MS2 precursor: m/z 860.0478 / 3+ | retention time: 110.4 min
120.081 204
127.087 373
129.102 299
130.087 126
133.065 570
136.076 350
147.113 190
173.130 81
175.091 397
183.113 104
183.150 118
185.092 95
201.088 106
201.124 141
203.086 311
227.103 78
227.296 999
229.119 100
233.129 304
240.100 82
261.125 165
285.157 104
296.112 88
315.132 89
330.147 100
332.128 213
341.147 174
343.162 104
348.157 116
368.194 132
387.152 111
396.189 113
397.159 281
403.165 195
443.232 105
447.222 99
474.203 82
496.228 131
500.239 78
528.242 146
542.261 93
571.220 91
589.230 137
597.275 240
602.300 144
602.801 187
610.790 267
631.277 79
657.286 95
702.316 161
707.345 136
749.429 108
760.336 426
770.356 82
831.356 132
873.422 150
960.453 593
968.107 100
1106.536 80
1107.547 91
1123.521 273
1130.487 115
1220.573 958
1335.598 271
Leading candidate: AMEAADLEQGNIDPYSIYTVTC[Methylthio]K
ID confidence: probable, 90%
Modified residues: methylthio (MMTS) blocking on C22
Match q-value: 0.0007
Peaks accounted for: {"y1-18": 129.102, "y1-17": 130.087, "immonium Y": 136.076, "y1": 147.113, "internal SI-28": 173.130, "a2": 175.091, "internal SI-18": 183.113, "internal EA": 201.088, "internal SI": 201.124, "b2": 203.086, "internal DL": 229.119, "internal PY-28": 233.129, "internal PY": 261.125, "internal GNI": 285.157, "y2": 296.112, "internal EQG": 315.132, "internal PYS-18": 330.147, "b3": 332.128, "internal NID": 343.162, "internal PYS": 348.157, "internal EAAD": 387.152, "y3": 397.159, "b4": 403.165, "b5": 474.203, "y4": 496.228, "b6-18": 571.220, "b6": 589.230, "y5": 597.275, "y10(2+)": 610.790, "b7": 702.316, "y6": 760.336, "b8": 831.356, "y7": 873.422, "y8": 960.453, "y9": 1123.521, "b11": 1130.487, "y10": 1220.573, "y11": 1335.598}

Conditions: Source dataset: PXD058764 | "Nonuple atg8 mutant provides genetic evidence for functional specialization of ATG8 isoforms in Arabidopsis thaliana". The material is from Arabidopsis thaliana. Sample details: strain: Col-0; material: seedlings, 7-day-old; extract: streptavidin pull-down of biotinylated proteins, on-bead trypsin digest. Proteins were subjected to digestion with trypsin. The mass spectrometer used was Orbitrap Exploris 480, with HCD as the fragmentation method.